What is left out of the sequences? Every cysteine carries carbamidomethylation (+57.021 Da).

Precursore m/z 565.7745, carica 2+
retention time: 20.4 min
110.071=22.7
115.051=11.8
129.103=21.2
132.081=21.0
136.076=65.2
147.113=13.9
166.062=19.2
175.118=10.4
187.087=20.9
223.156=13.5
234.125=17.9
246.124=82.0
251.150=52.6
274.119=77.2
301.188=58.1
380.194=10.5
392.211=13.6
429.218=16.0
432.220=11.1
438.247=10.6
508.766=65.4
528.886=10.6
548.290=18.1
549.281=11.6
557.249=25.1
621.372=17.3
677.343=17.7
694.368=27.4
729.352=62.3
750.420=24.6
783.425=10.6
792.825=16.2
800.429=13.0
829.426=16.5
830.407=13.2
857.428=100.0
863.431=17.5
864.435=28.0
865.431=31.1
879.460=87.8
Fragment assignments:
- 147.113: y1+
- 301.188: y3+
- 438.247: y4+
- 694.368: y6+
- 857.428: y7+
- 429.218: y7++
- 274.119: b2+
- 129.103: y1-H2O+
- 549.281: y5-NH3+
- 677.343: y6-NH3+
- 246.124: a2+
- 557.249: int YQQH
- 110.071: imm H
- 136.076: imm Y
First choice: SWYQQHPGK
Probability: 99%
Modifications: none
Monoisotopic mass: 1129.5305 Da
Mass error: +3.5 ppm
Bond coverage: 5 of 8
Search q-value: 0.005
Stretches of unproven order: S1-W2, P7-G8

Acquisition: Origin (species): Homo sapiens. Conditions of this sample: material: colon biopsy tissue; clinical group: severe ulcerative colitis; treatment: none (no infliximab history). Enzyme used for proteolysis: trypsin. Setup: Orbitrap Exploris 480, HCD.